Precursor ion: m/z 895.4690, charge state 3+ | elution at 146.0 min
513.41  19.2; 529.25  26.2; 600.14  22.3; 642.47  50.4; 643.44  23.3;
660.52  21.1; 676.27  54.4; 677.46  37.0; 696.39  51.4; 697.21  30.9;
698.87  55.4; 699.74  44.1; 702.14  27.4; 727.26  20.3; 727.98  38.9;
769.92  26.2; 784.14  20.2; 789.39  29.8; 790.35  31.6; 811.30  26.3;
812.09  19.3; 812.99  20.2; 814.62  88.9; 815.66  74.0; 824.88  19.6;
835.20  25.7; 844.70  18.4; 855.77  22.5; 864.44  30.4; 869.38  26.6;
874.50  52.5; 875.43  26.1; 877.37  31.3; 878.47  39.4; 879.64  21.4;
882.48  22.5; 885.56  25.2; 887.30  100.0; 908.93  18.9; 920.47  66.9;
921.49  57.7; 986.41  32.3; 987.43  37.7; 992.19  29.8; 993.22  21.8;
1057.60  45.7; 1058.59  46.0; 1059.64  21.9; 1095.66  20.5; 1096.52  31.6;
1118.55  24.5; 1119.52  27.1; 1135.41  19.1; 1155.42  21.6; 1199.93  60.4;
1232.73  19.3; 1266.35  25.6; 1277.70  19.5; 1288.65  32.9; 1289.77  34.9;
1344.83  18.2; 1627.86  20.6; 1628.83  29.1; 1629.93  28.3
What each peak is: 702.14 (y5); 887.30 (y7); 1118.55 (y9); 1288.65 (y11); 1627.86 (y14); 814.62 (y14^2+); 1119.52 (y19^2+); 676.27 (b4); 789.39 (b5); 920.47 (b6); 1057.60 (b7); 642.47 (b9^2+); 698.87 (b10^2+); 727.26 (b11^2+); 784.14 (b12^2+); 864.44 (b13^2+); 992.19 (b16^2+); 869.38 (y7-18); 529.25 (b3-18 or b7^2+)
Suggested sequence: [+229.1629]-AFVEIMHPELGLC[+57.0215]AGQWVEIR, probability 99%
Calculated monoisotopic mass: 2683.3817 Da
Precursor mass error: +1.3 ppm
Share of listed intensity explained: 36%
Backbone bonds with an ion: 12 of 20
Protein: E3 ubiquitin-protein ligase HERC2 (PAPYR_6903, A0ABQ8UH86)
Location: 2746-2766

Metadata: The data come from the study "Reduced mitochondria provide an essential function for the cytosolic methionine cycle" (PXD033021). Species: Paratrimastix pyriformis. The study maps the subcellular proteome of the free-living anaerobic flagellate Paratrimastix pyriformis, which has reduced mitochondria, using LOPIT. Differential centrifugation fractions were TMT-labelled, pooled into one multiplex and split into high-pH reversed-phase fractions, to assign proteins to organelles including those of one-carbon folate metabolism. Experimental condition: material: cells; tmt channels: differential centrifugation subcellular fractions (LOPIT). Digest: trypsin. MS instrument: Orbitrap Fusion | fragmentation: CID. The fragment scans are low resolution (about ±0.5 m/z).